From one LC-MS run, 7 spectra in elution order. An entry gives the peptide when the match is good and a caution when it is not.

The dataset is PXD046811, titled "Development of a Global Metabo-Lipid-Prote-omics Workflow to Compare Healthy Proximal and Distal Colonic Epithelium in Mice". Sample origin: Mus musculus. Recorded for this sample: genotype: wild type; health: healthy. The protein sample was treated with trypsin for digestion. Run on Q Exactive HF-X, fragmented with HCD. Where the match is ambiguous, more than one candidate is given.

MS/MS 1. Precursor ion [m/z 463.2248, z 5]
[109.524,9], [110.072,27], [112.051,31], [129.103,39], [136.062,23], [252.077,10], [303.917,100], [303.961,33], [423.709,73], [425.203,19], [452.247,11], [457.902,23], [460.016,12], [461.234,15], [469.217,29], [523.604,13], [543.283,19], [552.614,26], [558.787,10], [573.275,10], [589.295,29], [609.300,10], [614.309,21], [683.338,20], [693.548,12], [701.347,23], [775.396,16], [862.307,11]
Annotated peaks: no assignments
Sequences that fit: not identified

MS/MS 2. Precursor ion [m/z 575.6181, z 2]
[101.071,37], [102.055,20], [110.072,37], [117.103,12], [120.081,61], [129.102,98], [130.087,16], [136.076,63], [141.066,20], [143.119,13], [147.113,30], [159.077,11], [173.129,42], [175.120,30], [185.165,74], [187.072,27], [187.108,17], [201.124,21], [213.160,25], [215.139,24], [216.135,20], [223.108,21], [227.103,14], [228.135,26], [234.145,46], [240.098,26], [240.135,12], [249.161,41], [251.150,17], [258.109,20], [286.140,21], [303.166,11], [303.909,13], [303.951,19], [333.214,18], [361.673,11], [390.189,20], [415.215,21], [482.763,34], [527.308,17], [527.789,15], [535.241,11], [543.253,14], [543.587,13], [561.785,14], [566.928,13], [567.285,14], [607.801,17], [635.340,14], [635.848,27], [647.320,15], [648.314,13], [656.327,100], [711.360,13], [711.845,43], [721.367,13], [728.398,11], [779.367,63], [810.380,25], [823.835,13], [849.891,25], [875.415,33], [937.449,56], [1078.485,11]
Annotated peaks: no assignments
Sequences that fit: unknown

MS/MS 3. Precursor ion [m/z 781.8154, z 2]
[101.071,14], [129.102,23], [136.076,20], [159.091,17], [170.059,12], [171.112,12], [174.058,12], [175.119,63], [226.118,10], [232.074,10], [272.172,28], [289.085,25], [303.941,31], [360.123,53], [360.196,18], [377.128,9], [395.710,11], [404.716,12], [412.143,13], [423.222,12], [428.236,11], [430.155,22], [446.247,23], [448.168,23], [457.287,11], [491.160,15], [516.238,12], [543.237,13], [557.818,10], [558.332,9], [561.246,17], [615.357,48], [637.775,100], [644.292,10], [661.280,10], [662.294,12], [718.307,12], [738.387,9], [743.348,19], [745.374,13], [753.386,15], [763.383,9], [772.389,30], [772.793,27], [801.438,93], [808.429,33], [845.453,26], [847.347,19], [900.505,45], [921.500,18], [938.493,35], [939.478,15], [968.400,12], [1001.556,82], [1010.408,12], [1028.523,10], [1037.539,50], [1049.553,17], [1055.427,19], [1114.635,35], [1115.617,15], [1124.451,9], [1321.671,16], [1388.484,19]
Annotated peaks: no assignments
Sequences that fit: unknown

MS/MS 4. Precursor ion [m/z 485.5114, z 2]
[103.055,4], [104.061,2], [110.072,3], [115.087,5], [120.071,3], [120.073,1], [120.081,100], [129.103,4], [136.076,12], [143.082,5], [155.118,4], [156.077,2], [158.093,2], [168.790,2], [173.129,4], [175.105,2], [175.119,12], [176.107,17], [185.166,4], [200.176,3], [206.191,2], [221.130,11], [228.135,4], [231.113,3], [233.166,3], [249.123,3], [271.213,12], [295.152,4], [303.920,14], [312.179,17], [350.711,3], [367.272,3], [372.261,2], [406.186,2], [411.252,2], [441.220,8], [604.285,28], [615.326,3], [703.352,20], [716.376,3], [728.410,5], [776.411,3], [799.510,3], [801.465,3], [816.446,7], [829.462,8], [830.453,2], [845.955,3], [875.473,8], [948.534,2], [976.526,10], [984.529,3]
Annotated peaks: no assignments
Sequences that fit: not identified
Several fragments fit a peptide of similar m/z: FTVDRPFLFLVYEHR, 4+, precursor 485.51. Ions: y1+ 175.12, b2+ 249.12, y2+ 312.18, y3+ 441.22, y4+ 604.29, y5+ 703.35, b6+ 716.38, b8+ 976.53

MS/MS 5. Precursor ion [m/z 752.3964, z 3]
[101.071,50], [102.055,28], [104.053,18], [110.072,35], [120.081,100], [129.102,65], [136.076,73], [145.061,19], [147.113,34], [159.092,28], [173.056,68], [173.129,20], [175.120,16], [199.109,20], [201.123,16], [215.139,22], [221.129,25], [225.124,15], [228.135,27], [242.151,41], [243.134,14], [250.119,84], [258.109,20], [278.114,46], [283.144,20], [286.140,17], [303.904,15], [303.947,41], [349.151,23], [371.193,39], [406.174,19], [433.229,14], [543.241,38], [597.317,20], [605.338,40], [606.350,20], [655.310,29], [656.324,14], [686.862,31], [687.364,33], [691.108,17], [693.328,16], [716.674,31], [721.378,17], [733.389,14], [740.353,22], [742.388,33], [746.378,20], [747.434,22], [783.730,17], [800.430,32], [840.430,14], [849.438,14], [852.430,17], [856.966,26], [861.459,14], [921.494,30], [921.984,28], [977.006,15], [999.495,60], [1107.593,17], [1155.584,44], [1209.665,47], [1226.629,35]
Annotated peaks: no assignments
Sequences that fit: unidentified
Several fragments fit a peptide of similar m/z: NYAGVFMDAGLAFK, 2+, precursor 752.37. Ions: y1+ 147.11, b2+ 278.11, b3+ 349.15, b4+ 406.17, y8+ 852.43, y9+ 999.50, y11+ 1155.58, y12+ 1226.63

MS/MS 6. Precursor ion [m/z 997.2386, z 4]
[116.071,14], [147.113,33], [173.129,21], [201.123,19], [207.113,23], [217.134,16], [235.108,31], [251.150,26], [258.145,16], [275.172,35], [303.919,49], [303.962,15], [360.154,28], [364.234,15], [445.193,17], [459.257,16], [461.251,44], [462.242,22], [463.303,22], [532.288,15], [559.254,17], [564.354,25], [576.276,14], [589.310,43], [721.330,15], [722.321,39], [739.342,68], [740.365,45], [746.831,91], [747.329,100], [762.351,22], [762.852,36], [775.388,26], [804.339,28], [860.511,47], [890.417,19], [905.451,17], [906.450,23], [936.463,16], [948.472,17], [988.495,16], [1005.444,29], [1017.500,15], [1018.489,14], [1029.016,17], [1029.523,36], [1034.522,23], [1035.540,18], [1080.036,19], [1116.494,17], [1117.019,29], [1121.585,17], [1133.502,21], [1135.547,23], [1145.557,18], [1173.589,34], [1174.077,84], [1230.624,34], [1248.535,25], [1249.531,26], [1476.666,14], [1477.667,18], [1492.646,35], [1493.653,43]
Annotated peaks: no assignments
Sequences that fit: no peptide assigned

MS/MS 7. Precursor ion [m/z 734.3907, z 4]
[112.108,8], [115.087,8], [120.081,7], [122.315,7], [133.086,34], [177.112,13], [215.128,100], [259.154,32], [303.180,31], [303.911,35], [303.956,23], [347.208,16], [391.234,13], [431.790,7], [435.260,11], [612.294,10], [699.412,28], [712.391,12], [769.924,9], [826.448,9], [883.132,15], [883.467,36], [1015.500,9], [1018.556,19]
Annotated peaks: no assignments
Sequences that fit: not identified